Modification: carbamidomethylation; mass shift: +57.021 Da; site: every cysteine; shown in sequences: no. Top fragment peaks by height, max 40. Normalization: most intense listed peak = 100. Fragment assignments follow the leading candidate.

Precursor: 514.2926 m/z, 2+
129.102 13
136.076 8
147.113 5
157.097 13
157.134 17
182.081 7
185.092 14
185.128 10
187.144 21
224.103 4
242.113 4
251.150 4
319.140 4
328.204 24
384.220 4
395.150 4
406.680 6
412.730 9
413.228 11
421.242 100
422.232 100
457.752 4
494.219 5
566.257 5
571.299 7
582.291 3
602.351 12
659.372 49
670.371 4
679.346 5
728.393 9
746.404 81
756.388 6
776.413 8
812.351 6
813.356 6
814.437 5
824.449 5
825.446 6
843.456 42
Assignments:
y1 147.11
y6 602.35
y7 659.37
y8 746.40
y9 843.46
y9²⁺ 422.23
y10²⁺ 457.75
b2 185.13
y1-H2O 129.10
y8-H2O 728.39
y9-H2O 825.45
y9-H2O²⁺ 413.23
a2 157.13
internal PS-CO 157.10
internal PS 185.09
internal PSG-H2O 224.10
internal PSG 242.11
Plausible peptides: {"LAPSGPSGTLK": "high, 99%"}
Modified residues: none | Chemical formula: C45H78N12O15 | Matched intensity: 61% | Protein's organism: Homo sapiens | Specificity: one end was not made by the enzyme | Residues whose order the peaks leave open: P6-L10

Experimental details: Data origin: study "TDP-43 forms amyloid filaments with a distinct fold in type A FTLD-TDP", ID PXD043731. In terms of species, the sample is from Homo sapiens. Digestion was done with chymotrypsin. Fragment spectra were generated by HCD and measured on Orbitrap Eclipse.